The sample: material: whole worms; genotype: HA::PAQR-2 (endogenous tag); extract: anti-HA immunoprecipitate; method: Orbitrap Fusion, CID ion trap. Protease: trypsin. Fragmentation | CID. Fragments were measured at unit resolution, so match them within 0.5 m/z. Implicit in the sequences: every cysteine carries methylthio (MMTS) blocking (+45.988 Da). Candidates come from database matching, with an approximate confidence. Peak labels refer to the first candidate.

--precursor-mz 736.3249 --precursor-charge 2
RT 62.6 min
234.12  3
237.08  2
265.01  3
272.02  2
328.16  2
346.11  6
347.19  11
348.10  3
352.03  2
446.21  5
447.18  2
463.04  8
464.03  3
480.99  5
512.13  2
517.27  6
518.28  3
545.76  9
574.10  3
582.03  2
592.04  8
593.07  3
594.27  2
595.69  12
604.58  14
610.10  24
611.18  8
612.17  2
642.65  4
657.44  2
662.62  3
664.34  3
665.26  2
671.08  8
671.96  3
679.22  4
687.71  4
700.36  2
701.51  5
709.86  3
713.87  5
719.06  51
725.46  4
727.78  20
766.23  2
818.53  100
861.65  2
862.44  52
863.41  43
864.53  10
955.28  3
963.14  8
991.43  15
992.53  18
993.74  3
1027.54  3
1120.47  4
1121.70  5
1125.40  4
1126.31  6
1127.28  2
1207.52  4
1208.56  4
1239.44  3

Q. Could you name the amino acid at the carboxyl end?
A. Lysine, K.

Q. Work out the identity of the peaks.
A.
y2: 234.12
y3: 347.19
y4: 446.21
y5: 517.27
y6: 664.34
y8: 862.44
y9: 991.43
y10: 1120.47
y11: 1207.52
y11(2+): 604.58
b2: 265.01
b3: 352.03
b4: 480.99
b5: 610.10
b8: 955.28
b10: 1125.40
b4-18: 463.04
b5-18: 592.04
a2: 237.08
a5: 582.03
y5 M+1: 518.28
b5 M+1: 611.18

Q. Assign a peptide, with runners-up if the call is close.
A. DCSEEPTFAVLSK 99%

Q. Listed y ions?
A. y2, y3, y4, y5, y6, y8, y9, y10 and y11.

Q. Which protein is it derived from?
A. Vitellogenin-1 (vit-1, P55155, Caenorhabditis elegans), residues 1341 to 1353 (shared; other genes: 1).

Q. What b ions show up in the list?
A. b2, b3, b4, b5, b8 and b10.